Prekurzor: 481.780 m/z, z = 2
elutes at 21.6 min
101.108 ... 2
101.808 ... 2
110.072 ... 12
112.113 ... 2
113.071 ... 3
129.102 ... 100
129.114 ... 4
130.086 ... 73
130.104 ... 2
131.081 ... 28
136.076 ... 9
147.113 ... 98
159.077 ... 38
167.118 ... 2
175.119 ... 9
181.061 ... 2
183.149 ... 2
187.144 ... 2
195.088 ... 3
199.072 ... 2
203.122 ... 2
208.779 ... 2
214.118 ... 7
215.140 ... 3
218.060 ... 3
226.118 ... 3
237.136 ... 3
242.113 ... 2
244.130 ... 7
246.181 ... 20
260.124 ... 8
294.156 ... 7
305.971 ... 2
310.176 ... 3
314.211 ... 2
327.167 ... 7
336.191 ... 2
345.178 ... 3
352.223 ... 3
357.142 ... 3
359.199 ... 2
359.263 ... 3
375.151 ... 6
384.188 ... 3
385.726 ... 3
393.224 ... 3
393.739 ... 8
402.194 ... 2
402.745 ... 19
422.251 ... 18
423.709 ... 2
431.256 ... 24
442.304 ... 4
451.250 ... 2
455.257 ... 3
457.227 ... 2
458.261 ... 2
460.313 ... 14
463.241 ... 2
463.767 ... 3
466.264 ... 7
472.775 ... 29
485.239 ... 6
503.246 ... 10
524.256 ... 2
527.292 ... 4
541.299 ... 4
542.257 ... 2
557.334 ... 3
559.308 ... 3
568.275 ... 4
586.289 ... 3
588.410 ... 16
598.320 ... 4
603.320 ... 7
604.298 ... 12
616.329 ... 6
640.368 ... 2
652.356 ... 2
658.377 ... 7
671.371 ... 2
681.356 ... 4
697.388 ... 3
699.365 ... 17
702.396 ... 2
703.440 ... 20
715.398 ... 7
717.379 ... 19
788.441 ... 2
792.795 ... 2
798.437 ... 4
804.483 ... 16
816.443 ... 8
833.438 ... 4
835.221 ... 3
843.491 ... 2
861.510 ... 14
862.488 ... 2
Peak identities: 147.113 [y1 +K], 246.181 [y2 +V], 359.263 [y3 +L], 460.313 [y4 +T], 588.410 [y5 +K], 703.440 [y6 +D], 352.223 [y6 2+], 804.483 [y7 +T], 402.745 [y7 2+], 861.510 [y8 +G], 431.256 [y8 2+], 159.077 [b2 +TG], 260.124 [b3 +T], 375.151 [b4 +D], 503.246 [b5 +K], 604.298 [b6 +T], 717.379 [b7 +L], 816.443 [b8 +V], 129.102 [y1-H2O], 130.086 [y1-NH3], 442.304 [y4-H2O], 393.739 [y7-H2O 2+], 843.491 [y8-H2O], 422.251 [y8-H2O 2+], 242.113 [b3-H2O], 357.142 [b4-H2O], 485.239 [b5-H2O], 586.289 [b6-H2O], 699.365 [b7-H2O], 798.437 [b8-H2O], 131.081 [a2], 472.775 [p-H2O 2+], 187.144 [int. TL-CO], 215.140 [int. TL], 244.130 [int. DK], 327.167 [int. TDK-H2O], 345.178 [int. TDK], 458.261 [int. DKTL], 101.108 [immonium K], 130.104 [y1-H2O isotope]
Peptide: TGTDKTLVK
Est. probability: 99%
Lower-ranked matches: none found
Theoretical neutral mass: 961.5444 Da
Explained intensity: 77%
Observed mass: 961.545 Da
Order not fixed by the main ion series: none

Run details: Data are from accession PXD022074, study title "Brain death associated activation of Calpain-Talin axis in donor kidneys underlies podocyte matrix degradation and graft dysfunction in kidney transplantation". In terms of species, the sample is from Homo sapiens. Conditions of this sample: run type: fraction series; material: kidney cortex biopsy, pooled; fraction: gel slice 22. Proteolysis was carried out with trypsin. MS used: Q Exactive HF.